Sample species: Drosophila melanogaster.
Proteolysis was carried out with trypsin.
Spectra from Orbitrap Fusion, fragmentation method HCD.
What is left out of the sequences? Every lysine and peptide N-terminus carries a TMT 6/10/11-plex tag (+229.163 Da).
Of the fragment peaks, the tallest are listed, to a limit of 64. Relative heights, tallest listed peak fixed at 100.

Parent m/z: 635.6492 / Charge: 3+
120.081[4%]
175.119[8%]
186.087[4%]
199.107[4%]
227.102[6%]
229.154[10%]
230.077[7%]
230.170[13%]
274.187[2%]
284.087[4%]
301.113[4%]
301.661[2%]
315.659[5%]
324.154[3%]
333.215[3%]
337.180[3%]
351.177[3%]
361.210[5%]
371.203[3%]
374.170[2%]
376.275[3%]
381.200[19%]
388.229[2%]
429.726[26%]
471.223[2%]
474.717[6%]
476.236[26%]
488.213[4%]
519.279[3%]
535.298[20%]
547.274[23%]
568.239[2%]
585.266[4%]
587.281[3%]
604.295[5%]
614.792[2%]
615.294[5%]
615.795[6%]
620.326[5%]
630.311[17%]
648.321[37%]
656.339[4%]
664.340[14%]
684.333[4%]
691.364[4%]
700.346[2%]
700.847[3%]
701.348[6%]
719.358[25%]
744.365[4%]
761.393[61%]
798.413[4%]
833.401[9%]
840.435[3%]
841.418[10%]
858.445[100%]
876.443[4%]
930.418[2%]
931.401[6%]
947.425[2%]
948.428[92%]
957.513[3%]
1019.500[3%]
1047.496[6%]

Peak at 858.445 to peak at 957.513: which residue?
It works out to 99.068, which fits valine (V) (residue mass 99.068).

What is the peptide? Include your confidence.
MDATANDVPPEFNVR [0.99]

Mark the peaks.
imm(F) = 120.081, y1 = 175.119, internal-AN = 186.087, internal-PE-CO = 199.107, internal-PE = 227.102, internal-ND = 230.077, tag ion = 230.170, y2 = 274.187, internal-AND = 301.113, internal-PPE = 324.154, a1 = 333.215, b1 = 361.210, y3-NH3 = 371.203, internal-PEF = 374.170, y6^2 = 381.200, y3 = 388.229, y7^2 = 429.726, internal-PPEF = 471.223, b2 = 476.236, internal-PEFN = 488.213, a3 = 519.279, y4 = 535.298, b3 = 547.274, internal-PPEFN = 585.266, internal-PEFNV = 587.281, a4 = 620.326, b4-H2O = 630.311, b4 = 648.321, y5 = 664.340, internal-PPEFNV = 684.333, a5 = 691.364, b5-H2O = 701.348, b5 = 719.358, y6-NH3 = 744.365, y6 = 761.393, b6 = 833.401, y7-H2O = 840.435, y7-NH3 = 841.418, y7 = 858.445, b7-H2O = 930.418, b7-NH3 = 931.401, b7 = 948.428, y8 = 957.513, a8 = 1019.500, b8 = 1047.496

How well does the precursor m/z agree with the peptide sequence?
That is an error of -2.3 ppm, since the calculated m/z is 635.6506.

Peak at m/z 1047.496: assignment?
That peak, m/z 1047.496, is b8: the first 8 residues (MDATANDV), charge 1+.

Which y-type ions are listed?
y1, y2, y3, y4, y5, y6, y7 and y8.

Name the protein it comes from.
Protein disulfide-isomerase (Q9TWZ1), residues 421 to 435 (not unique: other genes encoding it, 1).